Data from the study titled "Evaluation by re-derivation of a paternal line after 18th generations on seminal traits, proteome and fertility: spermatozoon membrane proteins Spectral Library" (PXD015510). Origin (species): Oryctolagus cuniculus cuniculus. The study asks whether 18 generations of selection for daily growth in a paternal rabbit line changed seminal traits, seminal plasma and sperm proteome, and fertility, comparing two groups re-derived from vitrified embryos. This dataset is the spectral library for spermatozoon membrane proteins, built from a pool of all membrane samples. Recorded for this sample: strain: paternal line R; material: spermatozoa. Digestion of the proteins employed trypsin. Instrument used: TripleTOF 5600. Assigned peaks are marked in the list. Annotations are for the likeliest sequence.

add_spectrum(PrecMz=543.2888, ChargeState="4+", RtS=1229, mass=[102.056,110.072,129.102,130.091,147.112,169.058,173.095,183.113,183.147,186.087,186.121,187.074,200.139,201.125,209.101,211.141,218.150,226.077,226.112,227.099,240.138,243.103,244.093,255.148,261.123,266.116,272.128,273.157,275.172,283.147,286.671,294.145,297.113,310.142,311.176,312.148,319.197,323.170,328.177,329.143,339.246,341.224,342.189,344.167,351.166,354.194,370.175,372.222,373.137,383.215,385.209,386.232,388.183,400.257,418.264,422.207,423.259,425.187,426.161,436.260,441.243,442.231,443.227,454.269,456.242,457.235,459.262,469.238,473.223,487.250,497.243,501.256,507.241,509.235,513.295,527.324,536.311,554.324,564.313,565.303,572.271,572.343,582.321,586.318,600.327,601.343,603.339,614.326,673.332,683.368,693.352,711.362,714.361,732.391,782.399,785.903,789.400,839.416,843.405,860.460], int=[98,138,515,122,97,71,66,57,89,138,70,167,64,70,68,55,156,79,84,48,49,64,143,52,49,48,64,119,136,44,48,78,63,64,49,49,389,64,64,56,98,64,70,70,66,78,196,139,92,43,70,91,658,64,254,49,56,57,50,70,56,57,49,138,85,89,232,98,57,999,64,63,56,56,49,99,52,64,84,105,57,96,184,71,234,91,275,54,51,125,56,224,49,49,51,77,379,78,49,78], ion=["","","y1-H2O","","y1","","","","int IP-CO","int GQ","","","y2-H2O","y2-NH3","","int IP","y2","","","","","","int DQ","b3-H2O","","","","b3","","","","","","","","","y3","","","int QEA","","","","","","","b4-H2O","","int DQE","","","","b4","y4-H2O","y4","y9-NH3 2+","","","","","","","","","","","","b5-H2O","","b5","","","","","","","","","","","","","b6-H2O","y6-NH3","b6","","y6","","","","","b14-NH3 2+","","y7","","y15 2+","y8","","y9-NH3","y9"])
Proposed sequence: SGKDVIPLKDQEAGEGQVTAK, 0.99
Formula: C92H156N26O34 | Error: -0.8 ppm | Explained intensity: 54% | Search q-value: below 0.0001 | From protein: Uncharacterized protein (U3KPB9) | Protein positions: 570-590 | Taxon: Oryctolagus cuniculus | Measured neutral mass: 2169.126 Da | Order not fixed by the main ion series: S1-K3, P7-E12, G16-Q17